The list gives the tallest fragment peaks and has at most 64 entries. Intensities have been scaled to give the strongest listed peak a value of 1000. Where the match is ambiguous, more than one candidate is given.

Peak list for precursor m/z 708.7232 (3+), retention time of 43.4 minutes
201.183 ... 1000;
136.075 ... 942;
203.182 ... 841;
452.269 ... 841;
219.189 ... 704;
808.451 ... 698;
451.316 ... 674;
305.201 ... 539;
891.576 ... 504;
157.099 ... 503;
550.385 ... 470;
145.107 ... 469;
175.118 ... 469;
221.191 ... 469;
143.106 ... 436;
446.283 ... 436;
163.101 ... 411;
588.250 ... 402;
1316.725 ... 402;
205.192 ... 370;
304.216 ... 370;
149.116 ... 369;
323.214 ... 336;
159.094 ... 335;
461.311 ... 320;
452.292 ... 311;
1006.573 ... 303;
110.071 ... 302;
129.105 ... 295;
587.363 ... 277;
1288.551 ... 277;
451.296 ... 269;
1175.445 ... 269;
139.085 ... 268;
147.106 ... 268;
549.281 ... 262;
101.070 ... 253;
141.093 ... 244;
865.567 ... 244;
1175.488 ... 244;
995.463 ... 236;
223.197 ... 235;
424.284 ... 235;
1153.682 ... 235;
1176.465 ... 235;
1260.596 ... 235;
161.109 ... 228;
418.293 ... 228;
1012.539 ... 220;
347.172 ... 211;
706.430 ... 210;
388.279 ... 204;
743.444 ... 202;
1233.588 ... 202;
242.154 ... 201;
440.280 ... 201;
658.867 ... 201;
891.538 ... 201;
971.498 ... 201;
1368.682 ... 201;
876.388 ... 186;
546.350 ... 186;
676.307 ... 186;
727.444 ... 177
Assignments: 175.118 [y1], 304.216 [y2 2+], 891.576 [y5], 446.283 [y5 2+], 1153.682 [y7], 1316.725 [y8], 658.867 [y8 2+], 808.451 [b4], 971.498 [b5], 1233.588 [b7], 424.284 [a1], 101.070 [imm. Q], 136.075 [imm. Y]
Leading candidate: [+304.2054]-FLQDYFDGNLK[+304.2054]R, probability 0.90
Modifications: an iTRAQ 8-plex tag on the N-terminus and an iTRAQ 8-plex tag on K11 | Backbone bonds with an ion: 5 of 11 | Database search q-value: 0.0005 | Order not fixed by the main ion series: F1-D4, F6-D7, G8-L10

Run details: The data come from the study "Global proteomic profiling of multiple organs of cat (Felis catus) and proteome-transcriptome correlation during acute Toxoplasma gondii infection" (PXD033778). Derived from Felis catus. Sample conditions: time: 7 days post-infection. The protein sample was treated with trypsin for digestion. The instrument was TripleTOF 5600.